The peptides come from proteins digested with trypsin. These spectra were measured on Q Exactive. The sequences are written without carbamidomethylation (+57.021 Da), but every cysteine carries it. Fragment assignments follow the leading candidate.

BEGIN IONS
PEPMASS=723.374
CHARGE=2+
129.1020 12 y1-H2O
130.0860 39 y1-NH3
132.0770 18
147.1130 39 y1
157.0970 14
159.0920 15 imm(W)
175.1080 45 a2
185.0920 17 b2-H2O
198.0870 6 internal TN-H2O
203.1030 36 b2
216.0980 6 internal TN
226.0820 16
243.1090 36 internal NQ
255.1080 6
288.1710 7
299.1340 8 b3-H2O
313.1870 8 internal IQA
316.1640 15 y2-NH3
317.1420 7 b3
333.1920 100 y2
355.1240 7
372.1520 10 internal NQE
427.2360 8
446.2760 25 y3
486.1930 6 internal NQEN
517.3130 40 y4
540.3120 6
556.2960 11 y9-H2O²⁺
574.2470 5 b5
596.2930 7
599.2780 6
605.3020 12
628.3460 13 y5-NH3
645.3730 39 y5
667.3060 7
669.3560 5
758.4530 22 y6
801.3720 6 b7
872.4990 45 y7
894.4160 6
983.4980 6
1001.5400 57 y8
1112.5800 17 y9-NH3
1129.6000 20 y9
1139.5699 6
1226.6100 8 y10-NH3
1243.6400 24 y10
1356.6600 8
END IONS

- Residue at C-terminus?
  That is lysine (K).

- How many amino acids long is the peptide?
  A total of 12 residues.

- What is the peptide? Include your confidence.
  TTNQENIQAIWK [99%]

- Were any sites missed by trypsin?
  There are none.

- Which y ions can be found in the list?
  y1, y2, y3, y4, y5, y6, y7, y8, y9 and y10.

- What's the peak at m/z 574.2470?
  The annotation at m/z 574.2470 is b5, which stands for the first 5 residues (TTNQE), charge 1+.